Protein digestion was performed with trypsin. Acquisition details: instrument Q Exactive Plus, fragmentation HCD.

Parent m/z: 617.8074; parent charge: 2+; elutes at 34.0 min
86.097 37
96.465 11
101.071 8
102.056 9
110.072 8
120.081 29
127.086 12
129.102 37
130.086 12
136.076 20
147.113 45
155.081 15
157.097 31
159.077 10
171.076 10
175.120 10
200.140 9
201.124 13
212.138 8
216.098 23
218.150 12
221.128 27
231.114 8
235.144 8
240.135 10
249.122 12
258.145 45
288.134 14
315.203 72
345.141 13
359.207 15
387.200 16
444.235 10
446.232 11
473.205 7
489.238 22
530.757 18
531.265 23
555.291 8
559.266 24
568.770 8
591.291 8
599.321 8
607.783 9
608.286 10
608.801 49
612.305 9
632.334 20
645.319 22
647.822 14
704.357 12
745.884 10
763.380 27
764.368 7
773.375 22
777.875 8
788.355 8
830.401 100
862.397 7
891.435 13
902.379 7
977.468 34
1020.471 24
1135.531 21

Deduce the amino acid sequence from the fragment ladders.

The precursor's neutral mass is 1233.600 Da, given m/z 617.8074 and charge 2+.

y series, read from the C-terminus, beginning at water plus a proton (19.018):
y1 147.113: +128.095 = K
y2 218.150: +71.037 = A
y3 315.203: +97.053 = P
y 645.319: +330.116 = residues left unassigned
y 773.375: +128.056 = Q
y 830.401: +57.026 = G
y 977.468: +147.067 = F
y 1135.531: +158.063 = a gap that may be A + S, or G + T (this step gives no order)
Final y -> MH+: 99.08 = V

Start at 1.007 (a proton) and follow the b series from the N-terminus:
b 157.097: +156.090 = a gap that may be R, or G + V (this step gives no order)
b 258.145: +101.048 = T

b 157.097 plus y 1135.531 differs from the neutral mass plus two protons by 57.01 = G

That gives VGTFGQ<gap 330.116>PAK; these steps do not settle the rest.

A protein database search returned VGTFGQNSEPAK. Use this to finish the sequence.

- NSE: calculated 330.118, observed 330.116
The whole peptide comes to 1233.599 Da, against 1233.600 measured.

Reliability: 0.99
Fragment assignments: Q immonium 101.07, E immonium 102.06, F immonium 120.08, a2 129.10, y1-NH3 130.09, y1 147.11, b2 157.10, internal GT 159.08, y2-H2O 200.14, y2-NH3 201.12, y2 218.15, internal TF-CO 221.13, internal TF-H2O 231.11, b3-H2O 240.14, internal TF 249.12, b3 258.15, y3 315.20, y9^2+ 489.24, y10-H2O^2+ 530.76, y11-H2O^2+ 559.27, prec-H2O^2+ 608.80, y6 645.32, y7 773.38, y8 830.40, y9 977.47, y11 1135.53